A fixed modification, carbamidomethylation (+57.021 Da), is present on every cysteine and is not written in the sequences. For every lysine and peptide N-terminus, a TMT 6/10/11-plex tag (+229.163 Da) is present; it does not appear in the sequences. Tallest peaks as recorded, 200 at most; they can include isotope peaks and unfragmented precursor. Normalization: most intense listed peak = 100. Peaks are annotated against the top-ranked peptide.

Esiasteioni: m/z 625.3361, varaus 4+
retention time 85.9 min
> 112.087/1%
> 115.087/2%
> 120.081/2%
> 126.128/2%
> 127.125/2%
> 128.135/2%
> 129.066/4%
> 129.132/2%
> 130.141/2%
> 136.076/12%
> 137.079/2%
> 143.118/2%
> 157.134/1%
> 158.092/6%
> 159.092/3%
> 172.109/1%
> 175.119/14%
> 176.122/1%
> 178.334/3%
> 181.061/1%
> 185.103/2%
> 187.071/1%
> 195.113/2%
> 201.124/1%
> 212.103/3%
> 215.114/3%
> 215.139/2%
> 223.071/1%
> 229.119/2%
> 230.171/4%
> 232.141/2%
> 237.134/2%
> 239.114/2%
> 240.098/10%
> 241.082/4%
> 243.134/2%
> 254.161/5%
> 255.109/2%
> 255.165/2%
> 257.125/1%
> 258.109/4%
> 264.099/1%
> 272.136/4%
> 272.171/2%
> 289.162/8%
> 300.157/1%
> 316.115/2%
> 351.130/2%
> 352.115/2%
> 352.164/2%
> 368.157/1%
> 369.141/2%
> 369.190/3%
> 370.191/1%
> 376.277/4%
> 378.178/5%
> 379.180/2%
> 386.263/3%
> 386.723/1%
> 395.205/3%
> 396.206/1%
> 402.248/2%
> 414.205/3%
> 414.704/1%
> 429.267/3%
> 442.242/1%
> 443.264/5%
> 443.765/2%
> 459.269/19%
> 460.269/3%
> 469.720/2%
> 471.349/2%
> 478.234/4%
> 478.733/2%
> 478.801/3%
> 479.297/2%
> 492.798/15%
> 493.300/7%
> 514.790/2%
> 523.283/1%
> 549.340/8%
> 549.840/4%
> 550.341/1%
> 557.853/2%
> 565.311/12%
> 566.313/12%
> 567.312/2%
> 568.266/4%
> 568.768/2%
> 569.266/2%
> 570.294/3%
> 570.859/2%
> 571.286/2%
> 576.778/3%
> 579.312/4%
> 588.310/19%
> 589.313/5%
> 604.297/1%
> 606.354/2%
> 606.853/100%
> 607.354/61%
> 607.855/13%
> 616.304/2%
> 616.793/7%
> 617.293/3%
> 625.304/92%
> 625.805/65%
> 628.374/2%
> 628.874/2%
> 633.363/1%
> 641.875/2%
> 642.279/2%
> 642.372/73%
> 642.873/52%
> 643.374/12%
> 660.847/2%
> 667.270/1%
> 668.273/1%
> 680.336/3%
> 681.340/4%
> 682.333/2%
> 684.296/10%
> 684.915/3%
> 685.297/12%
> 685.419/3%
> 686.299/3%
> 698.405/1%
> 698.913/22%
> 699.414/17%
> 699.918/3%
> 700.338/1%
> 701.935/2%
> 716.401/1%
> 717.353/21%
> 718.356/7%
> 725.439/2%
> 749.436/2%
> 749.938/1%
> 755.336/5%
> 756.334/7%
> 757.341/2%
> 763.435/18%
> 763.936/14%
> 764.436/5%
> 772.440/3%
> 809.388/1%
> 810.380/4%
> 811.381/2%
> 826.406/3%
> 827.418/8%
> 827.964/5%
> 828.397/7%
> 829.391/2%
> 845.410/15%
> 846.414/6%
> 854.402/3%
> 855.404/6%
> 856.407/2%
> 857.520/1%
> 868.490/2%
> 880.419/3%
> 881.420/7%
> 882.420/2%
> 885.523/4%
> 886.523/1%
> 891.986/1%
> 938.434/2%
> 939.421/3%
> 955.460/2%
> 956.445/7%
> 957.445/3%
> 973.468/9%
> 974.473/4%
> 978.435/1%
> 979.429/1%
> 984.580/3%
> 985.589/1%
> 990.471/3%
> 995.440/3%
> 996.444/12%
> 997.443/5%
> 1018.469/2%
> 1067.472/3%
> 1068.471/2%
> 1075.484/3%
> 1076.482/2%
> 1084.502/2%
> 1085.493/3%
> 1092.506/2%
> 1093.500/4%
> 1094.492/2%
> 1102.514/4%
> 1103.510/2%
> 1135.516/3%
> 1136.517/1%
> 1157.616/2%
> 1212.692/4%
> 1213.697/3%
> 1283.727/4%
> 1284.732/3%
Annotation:
y(1)	175.119
y(2)	289.162
y(3)	402.248
y(4)	459.269
y(5)	588.310
y(6)	717.353
y(7)	845.410
y(8)	973.468
y(9)	1102.514
b(5)	772.440
b(5) 2+	386.723
b(6)	885.523
b(6) 2+	443.264
b(7)	984.580
b(7) 2+	492.798
b(8) 2+	549.340
b(9)	1212.692
b(9) 2+	606.853
b(10)	1283.727
b(10) 2+	642.372
b(11) 2+	698.913
b(12) 2+	763.435
y(1)-NH3	158.092
y(2)-NH3	272.136
y(4)-NH3	442.242
y(5)-NH3	571.286
y(7)-H2O 2+	414.205
y(8)-H2O	955.460
y(8)-NH3	956.445
y(8)-H2O 2+	478.234
y(9)-H2O	1084.502
y(9)-NH3	1085.493
b(6)-NH3	868.490
b(10)-H2O 2+	633.363
a(6)	857.520
DA internal	187.071
LD-CO internal	201.124
LE-CO internal	215.139
LD internal	229.119
EQ-H2O internal	240.098
LE internal	243.134
QQ internal	257.125
EQ internal	258.109
LDA internal	300.157
EEG internal	316.115
R-NH3 immonium	112.087
tag ion	230.171
tag reporter	126.128
tag reporter	127.125
tag reporter	128.135
tag reporter	129.132
tag reporter	130.141
y(1) M+1	176.122
y(7)-H2O 2+ M+1	414.704
b(6) 2+ M+1	443.765
y(4) M+1	460.269
y(8)-H2O 2+ M+1	478.733
b(7) 2+ M+1	493.300
b(8) 2+ M+1	549.840
b(8) 2+ M+2	550.341
y(5) M+1	589.313
b(9) 2+ M+1	607.354
b(9) 2+ M+2	607.855
b(10) 2+ M+1	642.873
b(10) 2+ M+2	643.374
b(11) 2+ M+1	699.414
b(11) 2+ M+2	699.918
y(6) M+1	718.356
b(12) 2+ M+1	763.936
b(12) 2+ M+2	764.436
y(7) M+1	846.414
b(6) M+1	886.523
y(8)-NH3 M+1	957.445
y(8) M+1	974.473
b(7) M+1	985.589
y(9) M+1	1103.510
b(9) M+1	1213.697
b(10) M+1	1284.732
Potential peptides:
* RTPMGIVLDALEQQEEGINR: high
Explained intensity: 56%; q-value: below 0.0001; Neutral mass: 2497.315 Da; Stretches of unproven order: R1-G5

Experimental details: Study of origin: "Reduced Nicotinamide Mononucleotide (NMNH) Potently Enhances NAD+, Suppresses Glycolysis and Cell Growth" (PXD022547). Taxon: Homo sapiens. Experimental condition: material: cultured cells. The digestion used trypsin. Acquisition: HCD on Orbitrap Fusion Lumos.